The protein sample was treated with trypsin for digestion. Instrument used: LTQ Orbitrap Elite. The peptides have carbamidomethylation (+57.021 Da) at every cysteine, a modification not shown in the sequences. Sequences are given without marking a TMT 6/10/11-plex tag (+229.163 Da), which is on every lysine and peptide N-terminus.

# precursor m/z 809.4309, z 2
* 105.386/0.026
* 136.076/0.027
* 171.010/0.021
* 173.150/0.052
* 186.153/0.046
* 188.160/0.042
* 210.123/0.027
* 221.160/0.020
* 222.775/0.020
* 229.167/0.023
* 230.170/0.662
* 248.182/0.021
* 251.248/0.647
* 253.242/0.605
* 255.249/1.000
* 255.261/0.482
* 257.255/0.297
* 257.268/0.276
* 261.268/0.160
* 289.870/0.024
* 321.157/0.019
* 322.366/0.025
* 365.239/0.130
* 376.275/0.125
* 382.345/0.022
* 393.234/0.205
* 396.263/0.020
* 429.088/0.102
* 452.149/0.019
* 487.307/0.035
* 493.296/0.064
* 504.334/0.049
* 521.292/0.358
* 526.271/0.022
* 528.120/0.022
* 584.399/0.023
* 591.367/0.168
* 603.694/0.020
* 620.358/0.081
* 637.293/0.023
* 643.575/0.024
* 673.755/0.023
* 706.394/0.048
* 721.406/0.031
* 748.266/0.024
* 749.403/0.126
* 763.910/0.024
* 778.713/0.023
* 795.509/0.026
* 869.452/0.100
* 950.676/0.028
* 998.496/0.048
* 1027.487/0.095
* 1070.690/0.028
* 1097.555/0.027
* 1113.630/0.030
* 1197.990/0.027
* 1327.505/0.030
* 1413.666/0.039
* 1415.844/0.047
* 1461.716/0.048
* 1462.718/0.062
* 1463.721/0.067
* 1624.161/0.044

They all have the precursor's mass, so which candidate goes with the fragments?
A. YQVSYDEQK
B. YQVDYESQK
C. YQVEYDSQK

C fits best. Matched b and y fragment ions: 7 for A, 9 for B and 11 for C.

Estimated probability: 0.99
Marked peaks:
  230.170 whole tag
  521.292 b2+
  393.234 b1+
  591.367 y3+
  365.239 a1+
  749.403 b4+
  376.275 y1+
  869.452 y5+
  1027.487 b6+
  620.358 b3+
  493.296 a2+
  504.334 y2+
  998.496 y6+
  706.394 y4+
  487.307 y2-NH3+
  721.406 a4+
  136.076 imm. Y